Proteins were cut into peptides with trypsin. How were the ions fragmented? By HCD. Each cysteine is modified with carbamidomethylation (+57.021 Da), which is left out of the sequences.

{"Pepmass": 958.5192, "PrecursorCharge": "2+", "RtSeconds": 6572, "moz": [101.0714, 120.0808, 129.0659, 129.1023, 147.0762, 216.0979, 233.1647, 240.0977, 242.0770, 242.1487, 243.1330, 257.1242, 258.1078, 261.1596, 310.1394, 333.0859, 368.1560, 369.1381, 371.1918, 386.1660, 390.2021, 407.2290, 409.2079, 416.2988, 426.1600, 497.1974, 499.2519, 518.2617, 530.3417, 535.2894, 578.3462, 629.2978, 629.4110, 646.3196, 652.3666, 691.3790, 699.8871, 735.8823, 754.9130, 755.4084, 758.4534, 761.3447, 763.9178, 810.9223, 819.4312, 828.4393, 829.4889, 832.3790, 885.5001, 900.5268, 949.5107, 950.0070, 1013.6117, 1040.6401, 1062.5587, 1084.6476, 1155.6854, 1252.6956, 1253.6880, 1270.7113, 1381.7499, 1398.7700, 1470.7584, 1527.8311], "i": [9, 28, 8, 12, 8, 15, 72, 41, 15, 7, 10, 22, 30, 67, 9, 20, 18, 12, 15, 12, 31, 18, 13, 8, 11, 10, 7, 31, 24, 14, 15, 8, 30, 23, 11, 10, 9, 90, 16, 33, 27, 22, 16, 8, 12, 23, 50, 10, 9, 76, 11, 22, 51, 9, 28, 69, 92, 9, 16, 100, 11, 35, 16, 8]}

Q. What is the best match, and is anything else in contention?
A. FLEQQN[+0.9840]AALAAEVNRLK, probability 99%

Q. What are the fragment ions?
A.
101.07 → Imm-Q
120.08 → Imm-F
129.10 → y(1)-H2O
233.16 → a(2)
240.10 → internal EQ-H2O
243.13 → internal LE
257.12 → internal QQ
258.11 → internal EQ
261.16 → b(2)
368.16 → internal EQQ-H2O
371.19 → internal LEQ
386.17 → internal EQQ
390.20 → b(3)
416.30 → y(3)
499.25 → internal LEQQ
518.26 → b(4)
530.34 → y(4)
578.35 → y(11)++
629.30 → b(5)-NH3
629.41 → y(5)
646.32 → b(5)
691.38 → y(13)-NH3++
699.89 → y(13)++
754.91 → y(14)-H2O++
755.41 → y(14)-NH3++
758.45 → y(6)
761.34 → b(6)
763.92 → y(14)++
819.43 → y(15)-H2O++
828.44 → y(15)++
829.49 → y(7)
832.38 → b(7)
900.53 → y(8)
949.51 → prec-H2O++
950.01 → prec-NH3++
1013.61 → y(9)
1084.65 → y(10)
1155.69 → y(11)
1252.70 → y(12)-H2O
1253.69 → y(12)-NH3
1270.71 → y(12)
1381.75 → y(13)-NH3
1398.77 → y(13)